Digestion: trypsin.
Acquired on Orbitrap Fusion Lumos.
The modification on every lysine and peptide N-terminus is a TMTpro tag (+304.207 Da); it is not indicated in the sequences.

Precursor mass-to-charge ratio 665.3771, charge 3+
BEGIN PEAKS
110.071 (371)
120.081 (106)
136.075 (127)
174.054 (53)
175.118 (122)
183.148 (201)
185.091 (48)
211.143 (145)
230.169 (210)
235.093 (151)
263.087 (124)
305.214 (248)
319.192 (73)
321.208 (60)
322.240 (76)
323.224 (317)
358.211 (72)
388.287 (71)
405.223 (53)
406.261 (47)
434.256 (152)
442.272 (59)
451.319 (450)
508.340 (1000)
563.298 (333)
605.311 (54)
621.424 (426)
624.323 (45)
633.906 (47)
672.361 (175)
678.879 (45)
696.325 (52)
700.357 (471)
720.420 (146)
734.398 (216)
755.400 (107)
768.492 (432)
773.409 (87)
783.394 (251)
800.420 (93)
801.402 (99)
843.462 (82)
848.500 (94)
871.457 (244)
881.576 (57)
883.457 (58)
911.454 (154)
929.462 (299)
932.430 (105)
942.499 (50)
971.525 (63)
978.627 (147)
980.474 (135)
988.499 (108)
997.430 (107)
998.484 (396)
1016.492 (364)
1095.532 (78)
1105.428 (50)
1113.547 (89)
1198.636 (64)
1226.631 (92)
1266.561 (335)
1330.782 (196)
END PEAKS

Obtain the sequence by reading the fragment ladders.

Given a precursor m/z of 665.3771 and a charge of 3+, the neutral mass equals 1993.109 Da.

For the y series, read from the C-terminus and start from water plus a proton (19.018):
y1 451.319: +432.301 = K(+304.21)
y2 508.340: +57.021 = G
y3 621.424: +113.084 = L/I
y4 768.492: +147.068 = F
y5 881.576: +113.084 = L/I
y6 978.627: +97.051 = P
Taking the last y ion from MH+ leaves 1015.49 = a gap that this step does not resolve

The b ladder begins at 1.007 (a proton) and is read from the N-terminus:
b1 434.256: +433.249 = E with the terminal +304.21
b2 563.298: +129.042 = E
b3 700.357: +137.059 = H
b4 801.402: +101.045 = T
b5 929.462: +128.060 = Q
b6 1016.492: +87.030 = S
b7 1113.547: +97.055 = P
b8 1226.631: +113.084 = L/I

Result: EEHTQSPIFLGK, 1993.113 Da (calculated). Note that the steps do not separate L from I.

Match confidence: 99%
Identified fragments:
508.340 → y2
700.357 → b3
451.319 → y1
768.492 → y4
621.424 → y3
998.484 → b6-H2O
110.071 → imm(H)
1016.492 → b6
563.298 → b2
929.462 → b5
783.394 → b4-H2O
305.214 → tag ion
183.148 → int. PI-CO
672.361 → a3
911.454 → b5-H2O
434.256 → b1
978.627 → y6
211.143 → int. PI
988.499 → a6
120.081 → imm(F)
801.402 → b4
1226.631 → b8
1113.547 → b7
773.409 → a4
1095.532 → b7-H2O
358.211 → int. PIF
1198.636 → a8
881.576 → y5
605.311 → b8-NH3(2+)
185.091 → int. SP
406.261 → a1